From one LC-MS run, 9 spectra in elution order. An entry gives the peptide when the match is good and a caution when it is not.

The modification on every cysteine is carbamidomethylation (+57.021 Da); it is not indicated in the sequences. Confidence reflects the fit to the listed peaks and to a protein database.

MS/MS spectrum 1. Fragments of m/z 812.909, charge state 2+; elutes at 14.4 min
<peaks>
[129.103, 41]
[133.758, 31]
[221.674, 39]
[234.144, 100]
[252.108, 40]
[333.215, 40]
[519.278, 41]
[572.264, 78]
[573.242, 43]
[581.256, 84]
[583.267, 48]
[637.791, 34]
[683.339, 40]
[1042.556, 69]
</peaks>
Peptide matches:
1. M[Oxidation]IHNAPHTSSSIVSK (prob. 60%)
2. another sequence or form (prob. 40%)
Peak identities:
129.103 y(1)-H2O
234.144 y(2)
252.108 int(HN)
333.215 y(3)
581.256 b(11)-H2O++
583.267 b(5)
637.791 b(12)-H2O++
1042.556 y(10)

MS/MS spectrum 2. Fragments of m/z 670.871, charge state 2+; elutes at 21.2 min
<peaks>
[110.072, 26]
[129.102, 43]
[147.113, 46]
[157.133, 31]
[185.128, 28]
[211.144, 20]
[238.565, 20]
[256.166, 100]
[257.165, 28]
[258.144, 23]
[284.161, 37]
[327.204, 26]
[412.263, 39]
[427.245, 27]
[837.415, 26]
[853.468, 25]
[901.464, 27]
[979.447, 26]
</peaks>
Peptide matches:
1. AALALNM[Oxidation]DIHKK (prob. 45%)
2. AALALNM[Oxidation]DLHKK (prob. 45%)
I/L variants: identical fragment masses.
Peak identities for the leading candidate:
110.072 H immonium
129.102 y(1)-H2O
147.113 y(1)
157.133 int(AL-CO)
185.128 int(AL)
256.166 b(3)
327.204 b(4)
412.263 y(3)
901.464 y(7)

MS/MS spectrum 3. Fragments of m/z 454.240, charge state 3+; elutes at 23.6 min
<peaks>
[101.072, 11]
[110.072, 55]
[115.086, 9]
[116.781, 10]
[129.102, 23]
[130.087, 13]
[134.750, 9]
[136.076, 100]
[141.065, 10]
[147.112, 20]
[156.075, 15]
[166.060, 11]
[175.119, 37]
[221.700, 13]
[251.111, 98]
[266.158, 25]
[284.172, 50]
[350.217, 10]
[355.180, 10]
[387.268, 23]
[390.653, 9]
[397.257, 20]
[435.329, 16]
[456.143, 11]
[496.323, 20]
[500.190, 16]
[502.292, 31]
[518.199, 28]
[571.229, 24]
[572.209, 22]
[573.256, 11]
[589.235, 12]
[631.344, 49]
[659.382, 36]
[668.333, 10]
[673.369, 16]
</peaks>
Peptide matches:
1. QQM[Oxidation]NALYVIHK (prob. 99%)
Peak identities:
101.072 a(1)
110.072 H immonium
129.102 y(1)-H2O
130.087 y(1)-NH3
136.076 Y immonium
147.112 y(1)
266.158 y(2)-H2O
284.172 y(2)
350.217 int(VIH)
397.257 y(3)
496.323 y(4)
500.190 b(4)-H2O
518.199 b(4)
571.229 b(5)-H2O
572.209 b(5)-NH3
589.235 b(5)
659.382 y(5)

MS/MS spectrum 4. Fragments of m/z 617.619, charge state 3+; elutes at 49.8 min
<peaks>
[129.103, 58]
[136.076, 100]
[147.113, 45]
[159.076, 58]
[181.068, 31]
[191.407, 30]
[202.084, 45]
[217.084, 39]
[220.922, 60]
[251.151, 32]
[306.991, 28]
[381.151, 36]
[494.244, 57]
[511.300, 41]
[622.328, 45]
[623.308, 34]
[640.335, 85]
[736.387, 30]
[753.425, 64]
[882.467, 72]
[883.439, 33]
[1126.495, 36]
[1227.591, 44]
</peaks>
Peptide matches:
1. TGTSNYTDEEIENHIK (prob. 90%)
Peak identities:
129.103 y(1)-H2O
136.076 Y immonium
147.113 y(1)
159.076 b(2)
202.084 int(SN)
217.084 int(TD)
251.151 int(HI)
381.151 int(ENH)
511.300 y(4)
622.328 y(5)-H2O
623.308 y(5)-NH3
640.335 y(5)
753.425 y(6)
882.467 y(7)
1227.591 y(10)

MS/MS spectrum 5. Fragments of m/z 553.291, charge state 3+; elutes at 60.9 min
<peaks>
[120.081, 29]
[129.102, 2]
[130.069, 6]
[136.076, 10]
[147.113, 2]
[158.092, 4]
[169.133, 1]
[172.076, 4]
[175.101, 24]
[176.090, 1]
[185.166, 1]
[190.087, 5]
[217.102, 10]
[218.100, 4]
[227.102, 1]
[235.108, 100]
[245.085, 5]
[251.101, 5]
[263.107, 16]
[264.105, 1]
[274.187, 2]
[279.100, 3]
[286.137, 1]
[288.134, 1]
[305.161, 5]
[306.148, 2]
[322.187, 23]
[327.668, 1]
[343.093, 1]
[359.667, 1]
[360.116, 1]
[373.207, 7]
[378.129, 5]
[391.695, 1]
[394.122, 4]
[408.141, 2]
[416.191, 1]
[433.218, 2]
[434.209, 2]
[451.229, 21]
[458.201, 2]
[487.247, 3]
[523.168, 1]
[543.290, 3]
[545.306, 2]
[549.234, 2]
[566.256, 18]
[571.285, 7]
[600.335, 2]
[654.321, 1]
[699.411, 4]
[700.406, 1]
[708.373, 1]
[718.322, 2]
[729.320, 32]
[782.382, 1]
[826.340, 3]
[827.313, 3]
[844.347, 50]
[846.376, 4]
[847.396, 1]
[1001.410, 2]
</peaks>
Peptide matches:
1. DREGIM[Oxidation]QLVINPEK (prob. 90%)
Peak identities:
129.102 y(1)-H2O
130.069 y(2)-NH3++
147.113 y(1)
359.667 b(6)++
373.207 y(3)
458.201 b(4)
487.247 y(4)
543.290 a(5)
571.285 b(5)
600.335 y(5)
654.321 b(6)-CH4SO
699.411 y(6)
718.322 b(6)
782.382 b(7)-CH4SO
846.376 b(7)
Another precursor seems to contribute: DFDYDEFR (2+, m/z 553.72): y(2) 322.187, b(3) 378.129, y(3) 451.229, y(4) 566.256, y(5) 729.320, y(6) 844.347

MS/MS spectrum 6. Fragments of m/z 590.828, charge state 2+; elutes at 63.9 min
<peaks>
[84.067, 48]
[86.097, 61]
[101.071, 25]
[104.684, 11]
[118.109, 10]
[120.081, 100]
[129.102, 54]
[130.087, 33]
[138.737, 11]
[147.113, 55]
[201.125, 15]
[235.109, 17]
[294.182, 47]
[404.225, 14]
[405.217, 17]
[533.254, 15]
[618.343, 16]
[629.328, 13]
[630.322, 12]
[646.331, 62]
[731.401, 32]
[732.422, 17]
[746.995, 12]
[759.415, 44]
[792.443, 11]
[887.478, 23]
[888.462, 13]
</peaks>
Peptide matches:
1. FRDNLIQFK (prob. 99%)
Peak identities:
86.097 L/I immonium
101.071 Q immonium
120.081 F immonium
129.102 y(1)-H2O
130.087 y(1)-NH3
147.113 y(1)
294.182 y(2)
405.217 y(3)-NH3
533.254 b(4)
646.331 b(5)
759.415 b(6)
887.478 b(7)

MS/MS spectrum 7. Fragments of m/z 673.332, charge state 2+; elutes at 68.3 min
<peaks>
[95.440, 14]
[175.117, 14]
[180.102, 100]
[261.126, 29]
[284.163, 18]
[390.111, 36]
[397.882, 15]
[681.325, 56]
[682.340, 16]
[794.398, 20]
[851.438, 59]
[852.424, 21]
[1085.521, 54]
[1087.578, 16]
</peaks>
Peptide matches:
1. IM[Oxidation]SFGLGSFSQR (prob. 90%)
Peak identities:
175.117 y(1)
261.126 b(2)
681.325 y(6)
794.398 y(7)
851.438 y(8)
1085.521 y(10)

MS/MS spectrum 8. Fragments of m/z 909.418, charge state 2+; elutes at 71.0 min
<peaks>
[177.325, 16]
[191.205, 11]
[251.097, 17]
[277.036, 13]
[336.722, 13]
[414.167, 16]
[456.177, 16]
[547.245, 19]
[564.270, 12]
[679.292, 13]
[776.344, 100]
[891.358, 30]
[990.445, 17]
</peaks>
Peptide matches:
1. GMISYYLVDPDQDSSK (prob. 90%)
Peak identities:
414.167 int(SYY)
456.177 int(DPDQ)
547.245 y(5)-NH3
564.270 y(5)
679.292 y(6)
776.344 y(7)
891.358 y(8)
990.445 y(9)

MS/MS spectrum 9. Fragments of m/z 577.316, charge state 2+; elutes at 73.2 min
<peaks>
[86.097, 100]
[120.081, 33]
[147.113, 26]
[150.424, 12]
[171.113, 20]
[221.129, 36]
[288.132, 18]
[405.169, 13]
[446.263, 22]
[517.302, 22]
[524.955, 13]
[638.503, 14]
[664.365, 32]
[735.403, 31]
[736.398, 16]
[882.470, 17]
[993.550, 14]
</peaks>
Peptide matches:
1. IGTFAFADAIK (prob. 99%)
Peak identities:
86.097 L/I immonium
120.081 F immonium
147.113 y(1)
171.113 b(2)
446.263 y(4)
517.302 y(5)
664.365 y(6)
735.403 y(7)
882.470 y(8)

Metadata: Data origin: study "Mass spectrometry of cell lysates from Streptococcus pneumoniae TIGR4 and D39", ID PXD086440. Species listed for the study: Streptococcus pneumoniae TIGR4 and Streptococcus pneumoniae D39. Conditions of this sample: strain: TIGR4; genotype: wild type; material: cell lysate; extract: size-exclusion fractions 4-5, >10 kDa, SDS-PAGE band. The protein sample was treated with trypsin for digestion. What were the spectra measured on? Q Exactive HF.